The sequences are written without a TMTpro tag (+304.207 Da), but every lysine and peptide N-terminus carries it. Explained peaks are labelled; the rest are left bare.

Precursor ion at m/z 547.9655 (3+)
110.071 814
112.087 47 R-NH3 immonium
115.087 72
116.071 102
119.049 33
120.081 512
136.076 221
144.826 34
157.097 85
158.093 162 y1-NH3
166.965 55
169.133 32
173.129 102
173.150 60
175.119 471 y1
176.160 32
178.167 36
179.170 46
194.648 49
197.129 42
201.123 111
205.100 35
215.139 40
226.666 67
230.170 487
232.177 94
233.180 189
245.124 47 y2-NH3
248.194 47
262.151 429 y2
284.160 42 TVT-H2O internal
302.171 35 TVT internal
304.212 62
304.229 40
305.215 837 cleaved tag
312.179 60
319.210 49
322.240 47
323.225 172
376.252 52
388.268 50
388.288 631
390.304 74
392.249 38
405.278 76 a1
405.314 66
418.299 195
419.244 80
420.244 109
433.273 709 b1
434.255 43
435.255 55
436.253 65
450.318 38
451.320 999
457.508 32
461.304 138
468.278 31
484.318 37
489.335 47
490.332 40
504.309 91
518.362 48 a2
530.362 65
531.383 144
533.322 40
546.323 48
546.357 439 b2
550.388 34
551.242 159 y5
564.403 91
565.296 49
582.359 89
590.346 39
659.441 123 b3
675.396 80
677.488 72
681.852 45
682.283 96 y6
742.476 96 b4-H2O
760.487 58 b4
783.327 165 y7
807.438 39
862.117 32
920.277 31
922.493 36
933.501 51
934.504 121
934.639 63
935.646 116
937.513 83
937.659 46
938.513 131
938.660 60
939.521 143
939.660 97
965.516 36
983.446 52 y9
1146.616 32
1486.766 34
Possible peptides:
* QLITVTMSSDSR (confidence 0.99)
Mods: only the fixed ones
Formula: C62[13C]7H121N17[15N]2O24S
Theoretical neutral mass: 1640.8728 Da
Explained intensity: 32%
Bonds covered: 9 of 11
Source protein: Pyruvate dehydrogenase protein X component, mitochondrial (PDHX, O00330)
Position in protein: 465-476
Protein's organism: Homo sapiens
Measured neutral mass: 1640.875 Da
Order taken from the database: S8-D10

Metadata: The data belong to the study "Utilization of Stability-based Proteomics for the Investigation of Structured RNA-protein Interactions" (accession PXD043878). Origin (species): Homo sapiens. Recorded for this sample: strain: LNCaP; material: nuclear lysate. Digestion enzyme: trypsin. Mass spectrometer Orbitrap Exploris 480, fragmentation HCD.